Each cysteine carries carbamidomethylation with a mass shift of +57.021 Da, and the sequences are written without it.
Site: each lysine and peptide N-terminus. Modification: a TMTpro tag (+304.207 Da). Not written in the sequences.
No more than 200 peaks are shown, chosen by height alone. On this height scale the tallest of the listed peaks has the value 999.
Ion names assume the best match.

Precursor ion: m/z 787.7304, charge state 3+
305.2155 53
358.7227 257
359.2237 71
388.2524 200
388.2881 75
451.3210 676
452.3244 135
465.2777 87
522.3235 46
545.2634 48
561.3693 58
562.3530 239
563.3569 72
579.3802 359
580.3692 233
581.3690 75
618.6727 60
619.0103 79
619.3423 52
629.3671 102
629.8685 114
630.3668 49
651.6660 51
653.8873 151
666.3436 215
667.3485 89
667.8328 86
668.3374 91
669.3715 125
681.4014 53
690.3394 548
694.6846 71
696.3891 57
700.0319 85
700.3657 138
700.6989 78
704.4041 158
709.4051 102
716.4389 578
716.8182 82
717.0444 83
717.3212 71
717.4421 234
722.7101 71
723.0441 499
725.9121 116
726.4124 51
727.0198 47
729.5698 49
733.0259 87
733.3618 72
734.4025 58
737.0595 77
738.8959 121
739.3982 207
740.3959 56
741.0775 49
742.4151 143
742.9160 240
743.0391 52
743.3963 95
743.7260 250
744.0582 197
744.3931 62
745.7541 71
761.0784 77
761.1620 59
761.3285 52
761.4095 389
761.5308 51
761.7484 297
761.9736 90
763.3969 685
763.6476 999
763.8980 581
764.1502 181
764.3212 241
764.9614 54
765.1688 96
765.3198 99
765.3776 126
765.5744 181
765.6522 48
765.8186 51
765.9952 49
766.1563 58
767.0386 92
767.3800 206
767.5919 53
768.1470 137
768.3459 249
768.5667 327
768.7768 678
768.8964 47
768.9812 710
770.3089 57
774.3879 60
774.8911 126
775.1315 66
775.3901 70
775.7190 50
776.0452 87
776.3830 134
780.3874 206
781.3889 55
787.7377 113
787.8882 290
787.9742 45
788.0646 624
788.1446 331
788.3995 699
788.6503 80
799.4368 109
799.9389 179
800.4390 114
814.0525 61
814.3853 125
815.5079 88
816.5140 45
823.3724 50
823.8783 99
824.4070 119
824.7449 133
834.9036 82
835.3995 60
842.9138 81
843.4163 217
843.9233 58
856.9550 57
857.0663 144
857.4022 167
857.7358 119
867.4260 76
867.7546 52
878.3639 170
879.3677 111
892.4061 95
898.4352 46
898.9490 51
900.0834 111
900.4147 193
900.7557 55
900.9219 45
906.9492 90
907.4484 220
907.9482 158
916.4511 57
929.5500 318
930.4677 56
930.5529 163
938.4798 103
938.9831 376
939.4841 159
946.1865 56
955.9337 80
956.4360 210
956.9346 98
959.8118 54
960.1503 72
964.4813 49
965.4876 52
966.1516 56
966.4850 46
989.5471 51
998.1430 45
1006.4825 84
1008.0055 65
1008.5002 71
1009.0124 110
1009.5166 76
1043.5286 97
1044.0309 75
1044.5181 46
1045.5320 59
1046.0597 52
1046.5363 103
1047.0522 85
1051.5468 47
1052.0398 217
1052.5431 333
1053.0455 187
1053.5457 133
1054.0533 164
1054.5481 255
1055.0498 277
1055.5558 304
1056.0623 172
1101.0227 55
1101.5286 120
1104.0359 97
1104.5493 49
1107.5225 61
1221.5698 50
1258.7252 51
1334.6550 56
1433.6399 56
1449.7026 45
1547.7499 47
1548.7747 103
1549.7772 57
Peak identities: [(451.3210, "y_1"), (579.3802, "y_2"), (716.4389, "y_3"), (358.7227, "y_3(2+)"), (815.5079, "y_4"), (929.5500, "y_5"), (465.2777, "y_5(2+)"), (629.3671, "y_8(2+)"), (742.4151, "y_10(2+)"), (799.4368, "y_11(2+)"), (856.9550, "y_12(2+)"), (938.4798, "y_13(2+)"), (764.3212, "b_3"), (878.3639, "b_4"), (955.9337, "b_13(2+)"), (561.3693, "y_2-18"), (562.3530, "y_2-17"), (666.3436, "b_3-98"), (780.3874, "b_4-98"), (1006.4825, "b_6-98"), (1107.5225, "b_7-98"), (1221.5698, "b_8-98"), (1334.6550, "b_9-98"), (842.9138, "b_12-98(2+)"), (906.9492, "b_13-98(2+)"), (305.2155, "tag ion"), (359.2237, "y_3(2+) M+1"), (452.3244, "y_1 M+1"), (563.3569, "y_2-17 M+1"), (629.8685, "y_8(2+) M+1"), (630.3668, "y_8(2+) M+2"), (667.3485, "b_3-98 M+1"), (742.9160, "y_10(2+) M+1"), (765.3198, "b_3 M+1"), (781.3889, "b_4-98 M+1"), (799.9389, "y_11(2+) M+1"), (800.4390, "y_11(2+) M+2"), (816.5140, "y_4 M+1"), (879.3677, "b_4 M+1"), (930.5529, "y_5 M+1")]
Candidate peptides:
1) T(ph)YDNPETNINVHQK (confidence 0.99)
Molecular formula: C87[13C]14H160N23[15N]4O35P
Precursor mass error: +1.5 ppm
Intensity explained: 21%
Bond coverage: 10 of 13
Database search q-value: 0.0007
Source protein: Uncharacterized protein (PF3D7_1025900, A0A143ZYA5)
Position in protein: 1029-1042
Organism: Plasmodium falciparum
Stretches of unproven order: P5-E6, T7-I9

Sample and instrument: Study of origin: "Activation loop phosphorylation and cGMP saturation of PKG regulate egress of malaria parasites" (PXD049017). The sample comes from Plasmodium falciparum 3D7. Sample details: strain: 3D7; material: schizonts; treatment: compound 2 for 2 h then washout for 15 min; extract: phosphopeptides (SMOAC TiO2 and Fe-NTA), high pH reversed-phase fraction; tmt mix: PKG-GFP control, pkg T695A and pkg T695E lines (rapamycin treated), 3 biological x 2 technical replicates; fraction: 4. Protein cleavage by trypsin. The peptide ions were fragmented by CID; the mass spectrometer was Orbitrap Eclipse.